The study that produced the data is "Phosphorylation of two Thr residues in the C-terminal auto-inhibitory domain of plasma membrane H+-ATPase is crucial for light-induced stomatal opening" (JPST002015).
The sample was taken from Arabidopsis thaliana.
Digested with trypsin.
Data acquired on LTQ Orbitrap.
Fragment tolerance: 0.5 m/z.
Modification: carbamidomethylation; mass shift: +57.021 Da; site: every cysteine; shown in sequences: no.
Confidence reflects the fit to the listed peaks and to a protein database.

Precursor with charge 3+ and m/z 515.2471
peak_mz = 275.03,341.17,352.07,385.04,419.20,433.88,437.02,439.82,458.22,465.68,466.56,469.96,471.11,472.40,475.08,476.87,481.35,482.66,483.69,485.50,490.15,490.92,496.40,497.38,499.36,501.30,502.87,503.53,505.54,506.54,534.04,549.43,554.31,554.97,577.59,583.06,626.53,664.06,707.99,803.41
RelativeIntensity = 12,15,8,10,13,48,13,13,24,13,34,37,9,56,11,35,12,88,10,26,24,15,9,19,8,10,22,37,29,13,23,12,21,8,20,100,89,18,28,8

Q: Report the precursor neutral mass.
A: (m/z − 1.00728) × 3 = 1542.719 Da.

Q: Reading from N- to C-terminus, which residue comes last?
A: The residue is arginine (R).

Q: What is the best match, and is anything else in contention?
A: [Acetyl]-SYSGAGLGKPGS[Phospho]GKR 0.99

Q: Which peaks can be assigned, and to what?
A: 341.17 = y6(2+); 433.88 = y8(2+); 554.31 = y11(2+); 583.06 = y12(2+); 626.53 = y13(2+); 707.99 = y14(2+); 437.02 = b4; 469.96 = y10-H3PO4(2+); 505.54 = y11-H3PO4(2+); 534.04 = y12-H3PO4(2+); 577.59 = y13-H3PO4(2+); 275.03 = b2-H2O; 419.20 = b4-H2O; 352.07 = a3; 490.15 = b5-H2O or y9(2+); 482.66 = precursor-H3PO4(3+)

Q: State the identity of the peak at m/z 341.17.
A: Peak at m/z 341.17, assigned y6(2+): the last 6 residues (PGSGKR), charge 2+.

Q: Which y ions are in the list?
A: y6, y8, y11, y12, y13 and y14.

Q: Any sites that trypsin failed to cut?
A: n = 1; after K14.